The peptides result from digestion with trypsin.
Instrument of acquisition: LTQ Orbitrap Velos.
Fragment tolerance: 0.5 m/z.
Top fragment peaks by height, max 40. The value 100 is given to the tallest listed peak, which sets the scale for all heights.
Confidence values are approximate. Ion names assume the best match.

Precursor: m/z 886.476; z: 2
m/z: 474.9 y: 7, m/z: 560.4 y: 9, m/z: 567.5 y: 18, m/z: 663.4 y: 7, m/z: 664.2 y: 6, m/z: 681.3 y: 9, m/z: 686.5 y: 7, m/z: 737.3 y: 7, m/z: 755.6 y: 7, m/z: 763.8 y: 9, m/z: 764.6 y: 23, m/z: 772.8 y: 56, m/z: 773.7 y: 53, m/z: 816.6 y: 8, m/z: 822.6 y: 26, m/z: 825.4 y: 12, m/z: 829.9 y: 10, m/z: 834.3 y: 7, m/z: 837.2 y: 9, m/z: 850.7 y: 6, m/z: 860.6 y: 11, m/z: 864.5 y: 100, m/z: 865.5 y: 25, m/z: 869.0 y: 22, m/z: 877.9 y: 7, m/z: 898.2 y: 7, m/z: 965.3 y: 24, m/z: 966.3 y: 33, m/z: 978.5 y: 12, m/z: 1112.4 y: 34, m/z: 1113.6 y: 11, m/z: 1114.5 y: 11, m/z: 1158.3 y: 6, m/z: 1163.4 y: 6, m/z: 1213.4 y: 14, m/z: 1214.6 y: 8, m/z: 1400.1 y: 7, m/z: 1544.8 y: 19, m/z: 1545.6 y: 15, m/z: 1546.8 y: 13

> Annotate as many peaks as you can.
- 567.5: y4
- 864.5: y7
- 965.3: y8
- 1112.4: y9
- 1213.4: y10
- 681.3: y11^2
- 1544.8: y13
- 772.8: y13^2
- 822.6: y14^2
- 763.8: y13-H2O^2
- 865.5: y7 13C
- 1113.6: y9 13C

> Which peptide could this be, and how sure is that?
KVPSFTFTPTVTYQR
Probability correct: 0.99

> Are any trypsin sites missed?
1, on the C-terminal side of K1.

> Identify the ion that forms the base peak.
What appears at m/z 864.5 is y7, namely the last 7 residues (PTVTYQR), charge 1+.

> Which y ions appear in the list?
y4, y7, y8, y9, y10, y11, y13 and y14.

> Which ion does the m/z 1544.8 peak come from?
m/z 1544.8 = y13; the last 13 residues (PSFTFTPTVTYQR), charge 1+.